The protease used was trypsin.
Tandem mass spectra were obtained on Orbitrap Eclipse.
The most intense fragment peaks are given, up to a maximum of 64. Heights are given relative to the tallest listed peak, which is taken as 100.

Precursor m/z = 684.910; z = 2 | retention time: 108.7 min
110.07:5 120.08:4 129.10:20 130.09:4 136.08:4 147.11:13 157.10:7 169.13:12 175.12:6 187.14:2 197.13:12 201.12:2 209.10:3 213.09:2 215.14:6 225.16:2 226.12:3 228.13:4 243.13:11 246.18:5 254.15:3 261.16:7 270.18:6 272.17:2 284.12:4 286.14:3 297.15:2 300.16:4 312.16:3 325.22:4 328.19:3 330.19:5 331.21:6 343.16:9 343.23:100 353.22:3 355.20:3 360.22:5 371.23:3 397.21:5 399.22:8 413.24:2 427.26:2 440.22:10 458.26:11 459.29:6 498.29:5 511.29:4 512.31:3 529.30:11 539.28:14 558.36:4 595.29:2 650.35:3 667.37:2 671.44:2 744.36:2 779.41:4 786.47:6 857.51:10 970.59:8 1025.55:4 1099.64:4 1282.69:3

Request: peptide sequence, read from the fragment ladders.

A precursor at m/z 684.910 with charge 2+ means a neutral mass of 1367.805 Da.

The y series is read from the C-terminus and starts from water plus a proton (19.018):
y1 147.11: +128.09 = K
y2 261.16: +114.05 = N
y3 360.22: +99.06 = V
y4 459.29: +99.07 = V
y5 558.36: +99.07 = V
y6 671.44: +113.08 = L/I
y7 786.47: +115.03 = D
y8 857.51: +71.04 = A
y9 970.59: +113.08 = L/I
y10 1099.64: +129.05 = E
Last y ion to whole peptide (MH+): 269.17 = maybe L/I + R; order not shown

b series, N-terminal residue first, counted from a proton (1.007):
b ion 157.10: +156.09 = maybe R, or G + V; order not shown
b ion 270.18: +113.08 = L/I
b ion 399.22: +129.04 = E
b ion 512.31: +113.09 = L/I

From these steps alone: [156.09 Da]LELADLVVVNK. Any L could be I.

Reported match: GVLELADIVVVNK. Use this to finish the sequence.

The gap of 156.09 is GV, calculated 156.090.
Peptide mass: 1367.802 Da (calculated).

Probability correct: 99%
Peak identities: 147.11 (y(1)), 261.16 (y(2)), 360.22 (y(3)), 459.29 (y(4)), 558.36 (y(5)), 671.44 (y(6)), 786.47 (y(7)), 857.51 (y(8)), 970.59 (y(9)), 1099.64 (y(10)), 157.10 (b(2)), 270.18 (b(3)), 399.22 (b(4)), 512.31 (b(5)), 130.09 (y(1)-17), 129.10 (a(2)), 371.23 (a(4)), 300.16 (LAD internal), 328.19 (DIV internal), 413.24 (LADI internal), 427.26 (LELA internal)